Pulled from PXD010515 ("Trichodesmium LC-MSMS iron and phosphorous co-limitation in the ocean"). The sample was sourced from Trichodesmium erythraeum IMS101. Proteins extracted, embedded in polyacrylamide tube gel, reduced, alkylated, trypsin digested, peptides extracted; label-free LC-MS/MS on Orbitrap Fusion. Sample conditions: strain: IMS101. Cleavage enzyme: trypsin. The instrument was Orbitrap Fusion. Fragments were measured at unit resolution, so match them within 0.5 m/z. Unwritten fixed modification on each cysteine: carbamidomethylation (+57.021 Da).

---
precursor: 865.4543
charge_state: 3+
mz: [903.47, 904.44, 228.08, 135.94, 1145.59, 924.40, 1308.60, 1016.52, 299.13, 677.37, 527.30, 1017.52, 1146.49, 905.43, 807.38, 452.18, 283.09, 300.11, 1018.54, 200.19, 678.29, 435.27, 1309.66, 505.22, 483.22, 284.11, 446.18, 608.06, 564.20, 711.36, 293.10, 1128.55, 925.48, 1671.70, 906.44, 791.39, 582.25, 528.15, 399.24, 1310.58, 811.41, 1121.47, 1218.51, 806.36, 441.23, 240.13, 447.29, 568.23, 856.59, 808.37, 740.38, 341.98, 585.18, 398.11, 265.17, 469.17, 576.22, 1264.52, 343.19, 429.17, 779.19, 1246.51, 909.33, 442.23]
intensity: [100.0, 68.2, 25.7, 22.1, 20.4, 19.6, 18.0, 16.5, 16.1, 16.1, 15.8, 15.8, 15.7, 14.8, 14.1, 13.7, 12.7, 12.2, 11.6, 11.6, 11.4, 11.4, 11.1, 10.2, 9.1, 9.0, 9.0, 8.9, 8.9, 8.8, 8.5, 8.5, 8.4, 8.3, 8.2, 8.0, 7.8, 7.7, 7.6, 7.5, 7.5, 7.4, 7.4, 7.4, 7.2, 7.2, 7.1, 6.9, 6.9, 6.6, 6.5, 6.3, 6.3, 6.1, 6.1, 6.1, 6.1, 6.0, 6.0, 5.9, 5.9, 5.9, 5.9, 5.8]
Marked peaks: {"imm Y": 135.94, "a2": 200.19, "b2": 228.08, "y4^2": 283.09, "b3": 299.13, "b4": 398.11, "y3": 435.27, "y7^2": 452.18, "b5": 527.30, "y4": 564.20, "y5": 677.37, "b7": 711.36, "y12^2": 779.19, "y6": 806.36, "y13^2 or b8-H2O": 807.38, "y7": 903.47, "y7+i": 904.44, "b9": 924.40, "b9+i": 925.48, "y8": 1016.52, "b12-H2O": 1121.47, "y9-NH3": 1128.55, "y9": 1145.59, "y9+i": 1146.49, "y10": 1308.60, "y10+i": 1309.66}
What it could be:
- NLAVEIANVGGTFYELPELEFIR (0.99)
Chemical formula: C120H184N28O36
Backbone bonds with an ion: 15 of 22
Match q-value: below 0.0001
Protein: Methyltransferase FkbM family (Tery_1251, Q116H8)
Species: Trichodesmium erythraeum
Precursor neutral mass: 2593.341 Da